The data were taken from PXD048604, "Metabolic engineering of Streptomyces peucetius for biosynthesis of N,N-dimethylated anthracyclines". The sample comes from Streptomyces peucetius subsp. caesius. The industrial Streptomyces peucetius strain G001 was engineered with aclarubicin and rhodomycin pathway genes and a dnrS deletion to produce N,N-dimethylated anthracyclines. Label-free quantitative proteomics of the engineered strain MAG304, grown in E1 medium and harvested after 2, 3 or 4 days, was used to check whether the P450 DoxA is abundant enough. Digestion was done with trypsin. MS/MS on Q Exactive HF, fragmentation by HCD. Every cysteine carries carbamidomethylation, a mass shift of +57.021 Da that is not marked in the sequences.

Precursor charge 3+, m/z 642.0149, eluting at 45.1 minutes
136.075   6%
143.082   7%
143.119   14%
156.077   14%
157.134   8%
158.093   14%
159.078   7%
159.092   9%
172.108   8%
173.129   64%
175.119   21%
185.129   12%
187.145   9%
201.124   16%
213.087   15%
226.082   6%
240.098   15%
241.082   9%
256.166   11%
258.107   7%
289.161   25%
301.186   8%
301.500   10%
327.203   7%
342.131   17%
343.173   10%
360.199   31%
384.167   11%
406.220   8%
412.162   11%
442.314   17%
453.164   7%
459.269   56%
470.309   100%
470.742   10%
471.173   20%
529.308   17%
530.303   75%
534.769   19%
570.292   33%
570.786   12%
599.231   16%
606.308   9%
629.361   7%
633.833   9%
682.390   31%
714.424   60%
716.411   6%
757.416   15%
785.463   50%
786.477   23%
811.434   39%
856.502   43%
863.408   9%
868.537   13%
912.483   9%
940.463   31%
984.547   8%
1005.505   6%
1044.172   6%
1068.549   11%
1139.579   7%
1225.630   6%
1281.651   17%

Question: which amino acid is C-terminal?
Arginine (R).

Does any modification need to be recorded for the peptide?
No, none.

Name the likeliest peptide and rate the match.
1. RLTVPDEEQAAALAVAGGR (prob. 0.99)

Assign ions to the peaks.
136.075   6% [?]
143.082   7% [internal-AA]
143.119   14% [?]
156.077   14% [?]
157.134   8% [internal-AL-CO]
158.093   14% [y1-NH3]
159.078   7% [?]
159.092   9% [?]
172.108   8% [?]
173.129   64% [internal-TV-CO]
175.119   21% [y1]
185.129   12% [internal-AL]
187.145   9% [?]
201.124   16% [internal-TV]
213.087   15% [internal-PD]
226.082   6% [?]
240.098   15% [internal-EQ-H2O]
241.082   9% [?]
256.166   11% [internal-AAL]
258.107   7% [internal-EQ]
289.161   25% [y3]
301.186   8% [?]
301.500   10% [?]
327.203   7% [internal-AAAL]
342.131   17% [internal-PDE]
343.173   10% [y4-NH3]
360.199   31% [y4]
384.167   11% [?]
406.220   8% [b7^2]
412.162   11% [?]
442.314   17% [a4]
453.164   7% [?]
459.269   56% [y5]
470.309   100% [b4]
470.742   10% [b8^2]
471.173   20% [internal-PDEE]
529.308   17% [?]
530.303   75% [y6]
534.769   19% [b9^2]
570.292   33% [b10^2]
570.786   12% [?]
599.231   16% [internal-PDEEQ]
606.308   9% [?]
629.361   7% [?]
633.833   9% [?]
682.390   31% [b6]
714.424   60% [y8]
716.411   6% [?]
757.416   15% [?]
785.463   50% [y9]
786.477   23% [?]
811.434   39% [b7]
856.502   43% [y10]
863.408   9% [?]
868.537   13% [?]
912.483   9% [a8]
940.463   31% [b8]
984.547   8% [y11]
1005.505   6% [?]
1044.172   6% [?]
1068.549   11% [b9]
1139.579   7% [b10]
1225.630   6% [y13-NH3]
1281.651   17% [b12]

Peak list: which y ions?
y1, y3, y4, y5, y6, y8, y9, y10 and y11.

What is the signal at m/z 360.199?
The m/z 360.199 peak is y4, meaning the last 4 residues (AGGR), charge 1+.

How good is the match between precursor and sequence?
Against the calculated m/z of 642.0131, the error is +2.8 ppm.

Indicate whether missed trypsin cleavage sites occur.
1 (after R1).